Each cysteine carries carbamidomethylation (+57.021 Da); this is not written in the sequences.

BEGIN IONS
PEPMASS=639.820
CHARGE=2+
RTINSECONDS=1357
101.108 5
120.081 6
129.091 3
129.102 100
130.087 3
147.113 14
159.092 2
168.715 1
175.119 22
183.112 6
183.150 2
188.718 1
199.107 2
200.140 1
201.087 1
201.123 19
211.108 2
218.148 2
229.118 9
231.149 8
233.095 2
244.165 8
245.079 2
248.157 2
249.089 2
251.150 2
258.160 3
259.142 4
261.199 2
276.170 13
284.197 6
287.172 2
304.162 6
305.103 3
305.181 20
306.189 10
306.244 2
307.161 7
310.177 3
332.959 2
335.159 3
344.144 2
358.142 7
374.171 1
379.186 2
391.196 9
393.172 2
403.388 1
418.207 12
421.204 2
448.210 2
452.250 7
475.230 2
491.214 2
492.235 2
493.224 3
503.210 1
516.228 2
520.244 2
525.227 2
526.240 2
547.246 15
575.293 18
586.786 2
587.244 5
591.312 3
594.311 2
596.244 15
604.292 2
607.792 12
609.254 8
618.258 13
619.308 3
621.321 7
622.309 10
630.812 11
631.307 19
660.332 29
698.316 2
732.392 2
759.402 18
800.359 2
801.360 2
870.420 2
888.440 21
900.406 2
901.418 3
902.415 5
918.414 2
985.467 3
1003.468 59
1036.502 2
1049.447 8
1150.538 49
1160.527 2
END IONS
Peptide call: KFDEVLENER [99%]
Mods: none
Calculated monoisotopic mass: 1277.6252 Da
Matched intensity: 48%
From protein: MICOS complex subunit MIC60 (PSYICH_LOCUS14393, A0A9P0D8Y2)
Organism: Psylliodes chrysocephalus
Precursor neutral mass: 1277.625 Da
Marked peaks: 175.119 [y1], 304.162 [y2], 418.207 [y3], 547.246 [y4], 660.332 [y5], 759.402 [y6], 888.440 [y7], 1003.468 [y8], 1150.538 [y9], 276.170 [b2], 391.196 [b3], 520.244 [b4], 619.308 [b5], 732.392 [b6], 985.467 [y8-H2O], 258.160 [b2-H2O], 259.142 [b2-NH3], 374.171 [b3-NH3], 503.210 [b4-NH3], 101.108 [a1], 591.312 [a5], 630.812 [precursor-H2O²⁺], 631.307 [precursor-NH3²⁺], 201.123 [int(EV-CO)], 211.108 [int(EV-H2O)], 229.118 [int(EV)], 245.079 [int(DE)], 344.144 [int(DEV)], 491.214 [int(FDEV)], 120.081 [F immonium]

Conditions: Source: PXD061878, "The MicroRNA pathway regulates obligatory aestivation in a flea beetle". Species sampled: Psylliodes chrysocephalus. Experimental condition: material: whole body, adult females (pool of 4). Proteins were cut into peptides with trypsin. The mass spectrometer used was Q Exactive, with HCD as the fragmentation method.